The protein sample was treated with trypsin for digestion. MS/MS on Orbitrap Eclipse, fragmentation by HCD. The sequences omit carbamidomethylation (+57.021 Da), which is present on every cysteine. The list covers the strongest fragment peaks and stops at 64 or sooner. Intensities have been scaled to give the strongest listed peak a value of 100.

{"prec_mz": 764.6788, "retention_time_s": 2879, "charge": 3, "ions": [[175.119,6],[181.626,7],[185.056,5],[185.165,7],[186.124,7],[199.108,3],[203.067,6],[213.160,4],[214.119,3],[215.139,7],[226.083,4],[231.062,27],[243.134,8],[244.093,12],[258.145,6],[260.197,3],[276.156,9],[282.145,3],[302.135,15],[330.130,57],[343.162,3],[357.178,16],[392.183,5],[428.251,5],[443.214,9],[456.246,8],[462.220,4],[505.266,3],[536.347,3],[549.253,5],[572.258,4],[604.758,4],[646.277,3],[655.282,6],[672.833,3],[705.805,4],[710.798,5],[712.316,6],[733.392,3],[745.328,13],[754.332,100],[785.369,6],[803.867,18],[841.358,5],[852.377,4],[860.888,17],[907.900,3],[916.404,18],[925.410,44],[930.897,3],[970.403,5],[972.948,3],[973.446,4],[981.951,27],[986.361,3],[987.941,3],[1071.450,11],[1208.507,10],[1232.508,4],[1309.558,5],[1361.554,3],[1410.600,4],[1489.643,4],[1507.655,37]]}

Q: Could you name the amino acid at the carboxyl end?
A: Lysine (K)

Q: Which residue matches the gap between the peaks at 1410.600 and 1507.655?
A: The gap is 97.055, which matches proline (P), residue mass 97.053.

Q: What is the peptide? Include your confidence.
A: DDVIENVPTTHTEEYSGEEK, probability 99%

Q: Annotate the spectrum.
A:
754.332 y13^2
330.130 b3
925.410 y16^2
1507.655 y13
231.062 b2
981.951 y17^2
916.404 y16-H2O^2
803.867 y14^2
860.888 y15^2
357.178 int(IEN)
302.135 a3
745.328 y13-H2O^2
244.093 int(EN)
1071.450 y9
1208.507 y10
276.156 y2
443.214 b4
456.246 int(VIEN)
243.134 int(IE)
186.124 int(NV-CO)
215.139 int(IE-CO)
185.165 int(VI-CO)
258.145 y2-H2O
785.369 b7
655.282 y11^2
203.067 a2
712.316 y6
549.253 y5
970.403 y8
841.358 y7
1309.558 y11
705.805 y12^2
973.446 y17-NH3^2
462.220 y4
213.160 int(VI)
852.377 y15-NH3^2
226.083 int(EN-H2O)
1410.600 y12
604.758 y10^2
572.258 b5
1489.643 y13-H2O
646.277 y11-H2O^2
343.162 int(ENV)
199.108 int(PT)
972.948 y17-H2O^2
214.119 int(NV)